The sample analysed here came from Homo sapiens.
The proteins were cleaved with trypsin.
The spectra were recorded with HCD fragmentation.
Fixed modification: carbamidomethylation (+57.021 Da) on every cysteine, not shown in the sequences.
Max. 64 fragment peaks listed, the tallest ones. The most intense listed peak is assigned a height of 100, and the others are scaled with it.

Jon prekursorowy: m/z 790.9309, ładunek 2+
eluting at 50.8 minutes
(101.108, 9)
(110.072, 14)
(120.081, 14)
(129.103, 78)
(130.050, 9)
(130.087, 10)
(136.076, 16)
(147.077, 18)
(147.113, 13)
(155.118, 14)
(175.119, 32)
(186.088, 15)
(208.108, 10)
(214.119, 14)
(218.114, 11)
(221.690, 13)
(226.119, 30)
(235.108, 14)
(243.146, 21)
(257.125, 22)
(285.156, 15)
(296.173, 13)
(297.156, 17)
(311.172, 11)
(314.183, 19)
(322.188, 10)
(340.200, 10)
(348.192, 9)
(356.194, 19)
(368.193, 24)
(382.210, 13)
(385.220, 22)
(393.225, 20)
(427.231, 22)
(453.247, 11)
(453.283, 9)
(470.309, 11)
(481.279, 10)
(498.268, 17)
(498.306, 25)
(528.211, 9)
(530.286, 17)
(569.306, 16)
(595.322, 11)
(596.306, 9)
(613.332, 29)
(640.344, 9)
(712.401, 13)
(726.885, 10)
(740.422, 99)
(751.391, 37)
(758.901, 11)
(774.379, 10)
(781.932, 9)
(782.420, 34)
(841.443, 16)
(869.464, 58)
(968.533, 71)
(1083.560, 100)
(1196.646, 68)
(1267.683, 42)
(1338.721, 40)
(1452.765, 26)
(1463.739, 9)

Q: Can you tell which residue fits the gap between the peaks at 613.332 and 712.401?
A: The observed gap, 99.069, agrees with the residue mass of valine (V), 99.068.

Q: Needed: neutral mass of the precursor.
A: The value is 1579.847 Da, the product of (m/z − 1.00728) and 2.

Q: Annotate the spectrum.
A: 101.108 a1; 110.072 Imm-H; 120.081 Imm-F; 175.119 y1; 186.088 int. NA; 226.119 b2-NH3; 243.146 b2; 257.125 int. NAA; 296.173 b3-H2O; 297.156 b3-NH3; 314.183 b3; 322.188 y2; 348.192 b7-NH3^2; 368.193 b4-NH3; 385.220 b4; 393.225 y3; 470.309 a5; 481.279 b5-NH3; 498.306 b5; 530.286 y4; 595.322 b6-H2O; 596.306 b6-NH3; 613.332 b6; 712.401 b7; 726.885 y13^2; 740.422 y6; 781.932 parent-H2O^2; 782.420 parent-NH3^2; 841.443 b8; 869.464 y7; 968.533 y8; 1083.560 y9; 1196.646 y10; 1267.683 y11; 1338.721 y12; 1452.765 y13

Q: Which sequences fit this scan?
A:
- KNAALDVEPIHAFR: 99%